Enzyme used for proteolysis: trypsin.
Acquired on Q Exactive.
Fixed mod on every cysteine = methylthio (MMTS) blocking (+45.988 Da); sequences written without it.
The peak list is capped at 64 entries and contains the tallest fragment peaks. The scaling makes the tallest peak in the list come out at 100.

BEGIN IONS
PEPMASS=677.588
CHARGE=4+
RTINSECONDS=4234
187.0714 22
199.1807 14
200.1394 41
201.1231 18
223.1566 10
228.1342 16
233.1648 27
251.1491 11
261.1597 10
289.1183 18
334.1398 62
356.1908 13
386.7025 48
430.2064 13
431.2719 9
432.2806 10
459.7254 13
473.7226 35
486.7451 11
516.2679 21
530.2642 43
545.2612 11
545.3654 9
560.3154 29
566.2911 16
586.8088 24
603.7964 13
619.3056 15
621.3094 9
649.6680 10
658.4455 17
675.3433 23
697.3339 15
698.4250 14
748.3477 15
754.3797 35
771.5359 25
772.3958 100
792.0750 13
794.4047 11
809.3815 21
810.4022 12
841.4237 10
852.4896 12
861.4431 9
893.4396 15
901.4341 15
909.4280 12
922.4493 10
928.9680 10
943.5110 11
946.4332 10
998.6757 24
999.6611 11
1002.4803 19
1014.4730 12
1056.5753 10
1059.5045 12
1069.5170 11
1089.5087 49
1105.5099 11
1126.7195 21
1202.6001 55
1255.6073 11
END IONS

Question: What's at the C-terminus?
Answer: Arginine (R)

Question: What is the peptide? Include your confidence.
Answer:
1. DAFISLDHDLQHIISTEPDEQKR: 0.99

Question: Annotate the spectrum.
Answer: 187.0714 b_2, 201.1231 int(IS), 223.1566 int(HI-CO), 233.1648 int(FI-CO), 251.1491 int(HI), 261.1597 int(FI), 334.1398 b_3, 386.7025 y_6²⁺, 431.2719 y_3, 545.2612 y_9²⁺, 560.3154 y_4, 675.3433 y_5, 754.3797 y_19³⁺, 772.3958 y_6, 792.0750 y_20³⁺, 901.4341 y_7, 1002.4803 y_8, 1089.5087 y_9, 1202.6001 y_10, 1255.6073 b_11

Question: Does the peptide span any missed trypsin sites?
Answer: Missed after K22; count 1.

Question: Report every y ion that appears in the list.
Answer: y3, y4, y5, y6, y7, y8, y9, y10, y19 and y20.